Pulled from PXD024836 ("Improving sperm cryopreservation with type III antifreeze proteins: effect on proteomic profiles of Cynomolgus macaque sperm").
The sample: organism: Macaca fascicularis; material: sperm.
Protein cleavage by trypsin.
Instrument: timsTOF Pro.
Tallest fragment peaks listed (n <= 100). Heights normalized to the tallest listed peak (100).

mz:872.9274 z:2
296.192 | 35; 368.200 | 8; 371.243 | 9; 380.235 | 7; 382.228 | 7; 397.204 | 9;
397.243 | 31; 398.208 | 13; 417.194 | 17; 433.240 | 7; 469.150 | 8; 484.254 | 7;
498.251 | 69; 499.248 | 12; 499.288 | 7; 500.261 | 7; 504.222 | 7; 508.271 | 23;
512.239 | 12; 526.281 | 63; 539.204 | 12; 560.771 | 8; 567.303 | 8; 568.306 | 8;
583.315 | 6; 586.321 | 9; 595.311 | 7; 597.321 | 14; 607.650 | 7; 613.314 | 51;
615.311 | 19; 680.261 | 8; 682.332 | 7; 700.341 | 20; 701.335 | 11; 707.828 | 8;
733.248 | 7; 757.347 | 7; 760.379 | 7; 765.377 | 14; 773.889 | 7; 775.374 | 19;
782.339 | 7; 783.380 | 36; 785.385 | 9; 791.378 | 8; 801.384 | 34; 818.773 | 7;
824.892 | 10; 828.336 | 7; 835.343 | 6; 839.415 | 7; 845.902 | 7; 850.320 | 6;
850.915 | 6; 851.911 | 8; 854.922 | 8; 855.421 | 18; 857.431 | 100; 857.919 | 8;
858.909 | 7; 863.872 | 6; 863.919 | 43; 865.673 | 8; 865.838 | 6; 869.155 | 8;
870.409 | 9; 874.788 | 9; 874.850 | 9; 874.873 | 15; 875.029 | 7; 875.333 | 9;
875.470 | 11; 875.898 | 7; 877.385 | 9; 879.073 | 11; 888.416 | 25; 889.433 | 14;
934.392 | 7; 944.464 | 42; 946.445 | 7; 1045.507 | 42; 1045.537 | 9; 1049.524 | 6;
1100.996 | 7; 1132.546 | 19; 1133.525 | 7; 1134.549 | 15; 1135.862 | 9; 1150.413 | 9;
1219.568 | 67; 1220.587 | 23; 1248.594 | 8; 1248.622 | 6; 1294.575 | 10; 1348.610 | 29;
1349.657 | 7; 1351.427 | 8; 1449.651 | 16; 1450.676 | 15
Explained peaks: {"b3": 296.192, "y3": 397.204, "b4": 397.243, "VTES internal": 417.194, "y4": 498.251, "b5-H2O": 508.271, "b5": 526.281, "b6-H2O": 595.311, "y5": 597.321, "b6": 613.314, "b7-H2O": 682.332, "b7": 700.341, "y6": 760.379, "b8-H2O": 783.380, "b8": 801.384, "y7-H2O": 839.415, "y7": 857.431, "prec-H2O++": 863.919, "b9-H2O": 870.409, "b9": 888.416, "y8": 944.464, "y9": 1045.507, "y10": 1132.546, "y11": 1219.568, "y12": 1348.610, "y13": 1449.651}
Call: PVVTESSTSPYVTSYK
How sure: near certain, 99%
Also possible: nothing close
PTMs: none
Calculated monoisotopic mass: 1743.8567 Da
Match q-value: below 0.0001
Precursor neutral mass: 1743.840 Da